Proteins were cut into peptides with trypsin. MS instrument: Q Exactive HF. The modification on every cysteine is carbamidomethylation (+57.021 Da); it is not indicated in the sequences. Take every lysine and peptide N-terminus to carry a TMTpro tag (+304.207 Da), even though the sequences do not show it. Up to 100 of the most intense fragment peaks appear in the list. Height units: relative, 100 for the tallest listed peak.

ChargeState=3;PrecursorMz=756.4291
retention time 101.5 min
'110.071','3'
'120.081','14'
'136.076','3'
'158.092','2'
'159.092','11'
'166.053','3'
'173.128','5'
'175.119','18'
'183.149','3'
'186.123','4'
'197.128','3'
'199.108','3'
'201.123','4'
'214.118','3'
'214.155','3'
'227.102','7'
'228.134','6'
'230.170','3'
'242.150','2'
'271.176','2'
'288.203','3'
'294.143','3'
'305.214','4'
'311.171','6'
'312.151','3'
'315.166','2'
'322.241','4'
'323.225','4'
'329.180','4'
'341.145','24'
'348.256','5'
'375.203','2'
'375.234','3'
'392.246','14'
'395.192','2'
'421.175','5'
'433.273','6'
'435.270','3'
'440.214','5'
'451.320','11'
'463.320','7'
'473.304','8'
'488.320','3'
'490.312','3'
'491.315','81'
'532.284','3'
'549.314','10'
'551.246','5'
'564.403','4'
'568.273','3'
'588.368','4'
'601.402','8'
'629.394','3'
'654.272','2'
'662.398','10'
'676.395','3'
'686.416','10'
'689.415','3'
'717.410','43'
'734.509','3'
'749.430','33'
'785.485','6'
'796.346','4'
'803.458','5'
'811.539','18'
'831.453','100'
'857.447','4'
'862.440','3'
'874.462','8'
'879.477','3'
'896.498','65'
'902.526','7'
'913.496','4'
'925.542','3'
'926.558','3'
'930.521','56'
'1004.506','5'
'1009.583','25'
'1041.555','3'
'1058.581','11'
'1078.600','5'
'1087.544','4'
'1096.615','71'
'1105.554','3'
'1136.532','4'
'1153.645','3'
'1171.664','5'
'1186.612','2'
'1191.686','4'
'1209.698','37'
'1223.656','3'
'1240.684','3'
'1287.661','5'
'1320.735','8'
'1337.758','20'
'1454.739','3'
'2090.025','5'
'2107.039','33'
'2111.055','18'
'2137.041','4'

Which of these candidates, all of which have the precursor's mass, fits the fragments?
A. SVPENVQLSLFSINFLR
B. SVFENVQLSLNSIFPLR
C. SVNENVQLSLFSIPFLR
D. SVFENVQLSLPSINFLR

The peptide is SVPENVQLSLFSINFLR (A). Number of matched b and y ions: 19 for A, 4 for B, 5 for C and 8 for D.

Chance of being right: 0.99
Peak identities: 175.12 y1, 288.20 y2, 435.27 y3, 549.31 y4, 662.40 y5, 749.43 y6, 896.50 y7, 1009.58 y8, 1096.62 y9, 1209.70 y10, 1337.76 y11, 392.25 b1, 491.32 b2, 588.37 b3, 717.41 b4, 831.45 b5, 930.52 b6, 1058.58 b7, 1171.66 b8, 158.09 y1-NH3, 271.18 y2-NH3, 532.28 y4-NH3, 879.48 y7-NH3, 1078.60 y9-H2O, 1191.69 y10-H2O, 1320.74 y11-NH3, 473.30 b2-H2O, 913.50 b6-NH3, 1041.56 b7-NH3, 1153.65 b8-H2O, 1240.68 b9-H2O, 463.32 a2, 689.42 a4, 803.46 a5, 902.53 a6, 173.13 internal LS-CO, 186.12 internal NV-CO, 197.13 internal VP, 199.11 internal PE-CO, 201.12 internal LS, 214.12 internal NV, 214.16 internal QL-CO, 227.10 internal PE, 228.13 internal VQ, 242.15 internal QL, 311.17 internal QLS-H2O, 315.17 internal SIN, 329.18 internal QLS, 341.15 internal PEN, 375.20 internal INF, 440.21 internal VPEN, 568.27 internal PENVQ, 120.08 immonium F, 305.21 tag ion